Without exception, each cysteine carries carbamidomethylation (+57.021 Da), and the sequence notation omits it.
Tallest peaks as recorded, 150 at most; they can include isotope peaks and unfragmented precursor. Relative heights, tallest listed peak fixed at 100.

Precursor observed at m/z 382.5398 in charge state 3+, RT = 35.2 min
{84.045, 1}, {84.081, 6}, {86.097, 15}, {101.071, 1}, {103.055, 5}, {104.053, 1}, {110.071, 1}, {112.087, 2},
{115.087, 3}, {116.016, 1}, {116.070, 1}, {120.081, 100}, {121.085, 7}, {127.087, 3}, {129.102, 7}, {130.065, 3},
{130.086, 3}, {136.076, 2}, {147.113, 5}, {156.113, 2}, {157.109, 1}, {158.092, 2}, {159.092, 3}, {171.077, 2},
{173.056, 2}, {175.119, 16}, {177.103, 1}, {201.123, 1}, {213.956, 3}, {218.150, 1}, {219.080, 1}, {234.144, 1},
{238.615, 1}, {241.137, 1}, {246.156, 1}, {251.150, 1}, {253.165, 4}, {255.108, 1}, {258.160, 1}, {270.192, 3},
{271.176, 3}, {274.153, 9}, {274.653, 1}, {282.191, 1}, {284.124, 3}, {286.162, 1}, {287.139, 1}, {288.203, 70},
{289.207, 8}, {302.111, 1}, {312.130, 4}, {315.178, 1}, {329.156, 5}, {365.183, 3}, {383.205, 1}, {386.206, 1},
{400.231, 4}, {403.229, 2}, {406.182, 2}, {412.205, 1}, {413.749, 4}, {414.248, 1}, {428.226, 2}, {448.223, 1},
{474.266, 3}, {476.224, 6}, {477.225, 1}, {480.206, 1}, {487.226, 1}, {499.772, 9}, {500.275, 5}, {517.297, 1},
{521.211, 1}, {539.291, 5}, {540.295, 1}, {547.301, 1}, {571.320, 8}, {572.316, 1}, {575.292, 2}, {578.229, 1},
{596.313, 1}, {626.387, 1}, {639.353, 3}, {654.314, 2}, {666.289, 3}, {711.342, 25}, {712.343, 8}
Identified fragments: y_1 +R (175.12), y_2 +I (288.20), y_3 +D (403.23), y_4 +A (474.27), y_5 +P (571.32), y_5++ (286.16), y_7++ +RV (413.75), y_9++ +GD (499.77), b_4 (476.22), b_4++ (238.62), b_5 +V (575.29), y_1-H2O (157.11), y_1-NH3 (158.09), y_2-H2O (270.19), y_2-NH3 (271.18), y_3-NH3 (386.21), b_3-H2O (302.11), a_2 (177.10), a_5 (547.30), internal GD (173.06), internal PAD (284.12), internal GDR (329.16), internal GDRV (428.23), immonium L/I (86.10), immonium R-NH3 (112.09), immonium F (120.08), immonium F isotope (121.09), y_2 isotope (289.21), y_7++ isotope (414.25), b_4 isotope (477.23), y_9++ isotope (500.28)
Hits:
* FGDRVPADIR, near certain
Modifications: none | Monoisotopic mass: 1144.5989 Da | Intensity explained: 66% | Backbone bonds with an ion: 8 of 9 | Precursor neutral mass: 1144.598 Da | Residues the ladder does not order: G2-D3

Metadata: The analysed material came from Dreissena polymorpha. Cleavage enzyme: trypsin. Instrument: Q Exactive.